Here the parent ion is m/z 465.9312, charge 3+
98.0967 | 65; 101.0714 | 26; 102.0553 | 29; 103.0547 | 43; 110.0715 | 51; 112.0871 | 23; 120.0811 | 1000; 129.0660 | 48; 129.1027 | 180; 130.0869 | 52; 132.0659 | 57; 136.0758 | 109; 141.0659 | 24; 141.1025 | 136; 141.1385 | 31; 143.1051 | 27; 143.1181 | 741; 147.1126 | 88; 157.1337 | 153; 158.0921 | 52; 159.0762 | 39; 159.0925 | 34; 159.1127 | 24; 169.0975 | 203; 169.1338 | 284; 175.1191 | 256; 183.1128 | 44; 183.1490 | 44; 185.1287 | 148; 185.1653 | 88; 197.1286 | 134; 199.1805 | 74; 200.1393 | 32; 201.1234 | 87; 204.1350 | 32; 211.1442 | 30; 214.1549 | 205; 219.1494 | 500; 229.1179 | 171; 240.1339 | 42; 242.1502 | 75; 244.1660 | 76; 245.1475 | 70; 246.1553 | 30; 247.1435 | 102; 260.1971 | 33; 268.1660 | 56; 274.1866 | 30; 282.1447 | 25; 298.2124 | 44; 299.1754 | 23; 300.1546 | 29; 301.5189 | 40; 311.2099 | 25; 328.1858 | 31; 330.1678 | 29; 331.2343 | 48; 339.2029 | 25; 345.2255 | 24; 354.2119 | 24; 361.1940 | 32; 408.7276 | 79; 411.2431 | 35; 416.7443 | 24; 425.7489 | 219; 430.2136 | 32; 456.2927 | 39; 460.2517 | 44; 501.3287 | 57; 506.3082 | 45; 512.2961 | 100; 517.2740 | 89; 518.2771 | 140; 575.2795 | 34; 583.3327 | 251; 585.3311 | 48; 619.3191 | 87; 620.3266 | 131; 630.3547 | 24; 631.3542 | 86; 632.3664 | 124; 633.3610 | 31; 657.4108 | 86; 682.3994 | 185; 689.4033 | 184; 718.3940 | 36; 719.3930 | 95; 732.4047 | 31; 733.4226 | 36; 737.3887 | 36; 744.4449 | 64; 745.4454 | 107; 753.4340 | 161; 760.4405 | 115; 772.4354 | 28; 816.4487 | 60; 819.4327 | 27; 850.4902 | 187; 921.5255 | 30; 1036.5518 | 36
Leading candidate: FVLDAPAVATHVR [firm]
PTMs: none
Calculated mass: 1394.7670 Da
Error: +3.4 ppm
Intensity explained: 37%
Order not fixed by the main ion series: F1-V2
Ion assignments:
m/z 110.07: imm(H)
m/z 112.09: imm(R-NH3)
m/z 120.08: imm(F)
m/z 158.09: y1-NH3+
m/z 175.12: y1+
m/z 219.15: a2+
m/z 240.13: internal-APA
m/z 242.15: internal-AVA
m/z 247.14: b2+
m/z 268.17: internal-PAV
m/z 274.19: y2+
m/z 300.15: internal-LDA
m/z 328.19: internal-VLD
m/z 339.20: internal-APAV
m/z 411.24: y3+
m/z 416.74: y8-H2O++
m/z 425.75: y8++
m/z 460.25: precursor-NH3+++
m/z 512.30: y4+
m/z 583.33: y5+
m/z 682.40: y6+
m/z 753.43: y7+
m/z 850.49: y8+
m/z 921.53: y9+
m/z 1036.55: y10+

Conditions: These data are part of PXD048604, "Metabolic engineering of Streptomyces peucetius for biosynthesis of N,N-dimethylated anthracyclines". The biological source of the sample is Streptomyces peucetius subsp. caesius. Protein digestion was performed with trypsin. The fragmentation method was HCD, and the measurements were made on Q Exactive HF.